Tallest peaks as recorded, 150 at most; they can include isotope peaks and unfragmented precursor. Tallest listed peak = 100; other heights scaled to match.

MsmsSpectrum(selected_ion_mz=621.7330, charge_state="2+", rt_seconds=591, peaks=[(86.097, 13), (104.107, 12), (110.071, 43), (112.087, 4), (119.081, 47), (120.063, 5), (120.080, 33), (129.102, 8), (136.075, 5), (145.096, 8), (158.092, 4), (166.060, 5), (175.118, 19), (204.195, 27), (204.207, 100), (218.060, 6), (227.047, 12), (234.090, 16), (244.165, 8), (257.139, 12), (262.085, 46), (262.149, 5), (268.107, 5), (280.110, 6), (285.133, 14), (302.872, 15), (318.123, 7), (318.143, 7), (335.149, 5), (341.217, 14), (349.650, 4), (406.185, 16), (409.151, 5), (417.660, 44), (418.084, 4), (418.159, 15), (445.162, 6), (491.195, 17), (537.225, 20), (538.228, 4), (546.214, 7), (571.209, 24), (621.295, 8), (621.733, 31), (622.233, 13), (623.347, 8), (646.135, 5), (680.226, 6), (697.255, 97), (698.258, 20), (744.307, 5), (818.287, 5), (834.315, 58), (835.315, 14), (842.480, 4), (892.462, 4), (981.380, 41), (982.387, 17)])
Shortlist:
* TC[+57.0215]FHC[+57.0215]MAC[+57.0215]R 99%
Mods: carbamidomethylation on C2, carbamidomethylation on C5 and carbamidomethylation on C8
Molecular formula: C48H75N17O14S4
Calculated monoisotopic mass: 1241.4562 Da
Share of listed intensity explained: 65%
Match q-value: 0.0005
From protein: Cysteine and glycine-rich protein 3 (Csrp3, P50462)
Position in protein: 33-41
Species: Mus musculus
Neutral mass: 1241.451 Da
Fragment ions:
m/z 697.255: y5
m/z 834.315: y6
m/z 262.085: b2
m/z 417.660: y6 2+
m/z 110.071: immonium H
m/z 981.380: y7
m/z 120.080: immonium F
m/z 621.733: precursor 2+
m/z 571.209: y8 2+
m/z 698.258: y5 isotope
m/z 537.225: y4
m/z 175.118: y1
m/z 491.195: y7 2+
m/z 982.387: y7 isotope
m/z 234.090: a2
m/z 406.185: y3
m/z 418.159: y6 2+ isotope
m/z 835.315: y6 isotope
m/z 285.133: FH internal
m/z 622.233: precursor 2+ isotope
m/z 257.139: FH-CO internal
m/z 546.214: b4
m/z 318.123: y2-NH3
m/z 445.162: C[+57.0215]FH internal
m/z 680.226: y5-NH3
m/z 409.151: b3
m/z 335.149: y2
m/z 112.087: immonium R-NH3
m/z 538.228: y4 isotope
m/z 158.092: y1-NH3

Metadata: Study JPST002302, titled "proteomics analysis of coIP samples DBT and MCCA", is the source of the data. Source organism: Mus musculus. Conditions of this sample: genotype: wild type; treatment: anti-DBT antibody pull-down. The proteins had been digested by trypsin. The measurements used Q Exactive as the mass spectrometer and HCD for fragmentation.